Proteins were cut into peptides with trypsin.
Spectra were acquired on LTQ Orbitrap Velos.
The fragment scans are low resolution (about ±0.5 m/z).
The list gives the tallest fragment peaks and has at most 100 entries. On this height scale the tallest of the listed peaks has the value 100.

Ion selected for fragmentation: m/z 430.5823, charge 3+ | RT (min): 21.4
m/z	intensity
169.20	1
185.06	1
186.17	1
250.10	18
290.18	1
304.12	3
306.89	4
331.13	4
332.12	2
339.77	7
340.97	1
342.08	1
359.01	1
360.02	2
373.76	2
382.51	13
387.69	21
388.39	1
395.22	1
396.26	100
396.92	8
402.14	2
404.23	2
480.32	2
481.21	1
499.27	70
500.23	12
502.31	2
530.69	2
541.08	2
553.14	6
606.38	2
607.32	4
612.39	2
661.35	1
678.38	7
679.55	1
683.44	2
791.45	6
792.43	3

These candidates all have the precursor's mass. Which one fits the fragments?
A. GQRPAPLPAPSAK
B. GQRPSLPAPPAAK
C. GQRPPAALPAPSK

It's C: GQRPPAALPAPSK.

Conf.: 99%
Identified fragments: y(5)++ 250.10; b(6)++ 304.12; y(6)++ 306.89; b(7)++ 339.77; b(8)-NH3++ or b(8)-H2O++ 387.69; b(8)++ 396.26; y(4) 402.14; y(5) 499.27; y(5) M+1 500.23; y(11)++ 553.14; b(6) 607.32; y(6) 612.39; b(7) 678.38; b(7) M+1 679.55; y(7) 683.44; b(8) 791.45; b(8) M+1 792.43